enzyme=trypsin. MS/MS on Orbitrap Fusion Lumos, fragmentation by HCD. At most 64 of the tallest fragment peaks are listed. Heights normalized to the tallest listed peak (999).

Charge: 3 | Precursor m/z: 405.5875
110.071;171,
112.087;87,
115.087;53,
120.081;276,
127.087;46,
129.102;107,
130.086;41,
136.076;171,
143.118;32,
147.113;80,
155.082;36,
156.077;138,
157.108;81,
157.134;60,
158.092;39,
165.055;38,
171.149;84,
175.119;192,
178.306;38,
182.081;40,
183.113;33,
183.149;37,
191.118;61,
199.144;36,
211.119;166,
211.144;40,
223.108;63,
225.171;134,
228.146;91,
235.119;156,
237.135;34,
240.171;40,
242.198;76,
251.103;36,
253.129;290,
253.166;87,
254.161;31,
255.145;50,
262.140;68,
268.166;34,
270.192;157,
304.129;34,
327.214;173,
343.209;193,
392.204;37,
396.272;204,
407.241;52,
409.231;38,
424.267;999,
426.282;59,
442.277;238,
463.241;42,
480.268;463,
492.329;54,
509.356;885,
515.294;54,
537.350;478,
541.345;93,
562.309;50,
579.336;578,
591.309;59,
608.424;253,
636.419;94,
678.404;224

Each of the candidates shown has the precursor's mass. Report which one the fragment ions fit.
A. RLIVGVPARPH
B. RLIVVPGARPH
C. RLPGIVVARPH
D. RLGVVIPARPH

Result: C, RLPGIVVARPH. Matches (b and y ions) = 5 for A, 5 for B, 10 for C and 7 for D.

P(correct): 0.99
Annotated peaks:
110.071,H immonium
112.087,R-NH3 immonium
127.087,b2-NH3++
155.082,int PG
156.077,y1
171.149,int VV-CO
175.119,b3-H2O++
183.149,int LP-CO
199.144,int VV
211.144,int LP
228.146,int AR
235.119,y2-H2O
242.198,a2
253.129,y2
253.166,b2-NH3
254.161,int RP
268.166,int LPG
270.192,b2
327.214,int VAR
392.204,y3-NH3
396.272,a4
407.241,b4-NH3
409.231,y3
424.267,b4
426.282,int VVAR
463.241,y4-NH3
480.268,y4
509.356,a5
537.350,b5
562.309,y5-NH3
579.336,y5
608.424,a6
636.419,b6
678.404,y6